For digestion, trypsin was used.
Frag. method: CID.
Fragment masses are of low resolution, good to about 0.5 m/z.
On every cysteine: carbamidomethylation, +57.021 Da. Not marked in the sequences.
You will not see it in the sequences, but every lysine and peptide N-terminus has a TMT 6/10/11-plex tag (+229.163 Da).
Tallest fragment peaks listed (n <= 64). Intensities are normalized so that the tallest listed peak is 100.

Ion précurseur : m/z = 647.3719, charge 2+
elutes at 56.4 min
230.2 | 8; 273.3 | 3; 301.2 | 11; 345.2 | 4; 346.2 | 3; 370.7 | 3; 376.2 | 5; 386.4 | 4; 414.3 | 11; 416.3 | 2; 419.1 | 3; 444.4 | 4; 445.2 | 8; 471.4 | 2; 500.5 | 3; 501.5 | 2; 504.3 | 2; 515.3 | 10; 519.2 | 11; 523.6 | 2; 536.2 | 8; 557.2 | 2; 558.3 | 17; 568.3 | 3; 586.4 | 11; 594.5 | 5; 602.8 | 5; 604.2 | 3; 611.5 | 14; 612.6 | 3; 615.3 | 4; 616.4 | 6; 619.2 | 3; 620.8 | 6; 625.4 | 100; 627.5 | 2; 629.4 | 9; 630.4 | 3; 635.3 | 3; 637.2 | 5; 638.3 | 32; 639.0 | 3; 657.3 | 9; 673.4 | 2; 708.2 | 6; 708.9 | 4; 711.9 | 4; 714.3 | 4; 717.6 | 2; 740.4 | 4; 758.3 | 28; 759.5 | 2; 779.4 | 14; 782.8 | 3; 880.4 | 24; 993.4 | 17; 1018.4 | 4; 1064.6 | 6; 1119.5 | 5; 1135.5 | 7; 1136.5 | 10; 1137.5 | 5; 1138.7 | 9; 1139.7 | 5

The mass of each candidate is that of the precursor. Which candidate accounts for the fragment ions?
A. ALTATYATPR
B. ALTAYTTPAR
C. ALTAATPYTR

Which one? C, ALTAATPYTR.

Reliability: near certain, 99%
Peak labels:
- 273.3: a1
- 301.2: b1
- 386.4: a2
- 414.3: b2
- 515.3: b3
- 519.2: y4-NH3
- 536.2: y4
- 558.3: a4
- 568.3: b4-H2O
- 586.4: b4
- 619.2: y5-H2O
- 629.4: a5
- 638.3: precursor-H2O²⁺
- 657.3: b5
- 740.4: b6-H2O
- 758.3: b6
- 759.5: b6 iso1
- 779.4: y7
- 880.4: y8
- 993.4: y9